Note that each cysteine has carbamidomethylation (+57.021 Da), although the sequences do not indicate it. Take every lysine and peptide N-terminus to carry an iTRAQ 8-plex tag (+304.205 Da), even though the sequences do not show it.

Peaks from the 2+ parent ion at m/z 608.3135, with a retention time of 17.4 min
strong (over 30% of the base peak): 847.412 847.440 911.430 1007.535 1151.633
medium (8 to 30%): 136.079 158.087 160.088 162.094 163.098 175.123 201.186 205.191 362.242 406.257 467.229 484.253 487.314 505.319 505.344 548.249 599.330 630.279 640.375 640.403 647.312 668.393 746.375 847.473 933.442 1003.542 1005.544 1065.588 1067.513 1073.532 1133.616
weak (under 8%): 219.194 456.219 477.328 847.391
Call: TVYPM(+15.99)ER
Assignment confidence: probable, 90%
PTMs: oxidation on M5
Molecular formula: C46[13C]7H86N13[15N]O16S
Mass error: -12.1 ppm
Bond coverage: 3 of 6
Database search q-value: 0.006
Measured neutral mass: 1214.612 Da
Stretches of unproven order: P4-R7
Peak labels: 406.257 (b1), 477.328 (a2), 484.253 (y4-64), 487.314 (b2-18), 505.319 (b2), 548.249 (y4), 640.403 (a3), 647.312 (y5-64), 668.393 (b3)

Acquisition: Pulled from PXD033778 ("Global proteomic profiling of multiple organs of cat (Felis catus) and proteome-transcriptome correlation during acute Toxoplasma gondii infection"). The sample material stems from Felis catus. Recorded for this sample: time: 7 days post-infection. enzyme=trypsin. The instrument used was TripleTOF 5600.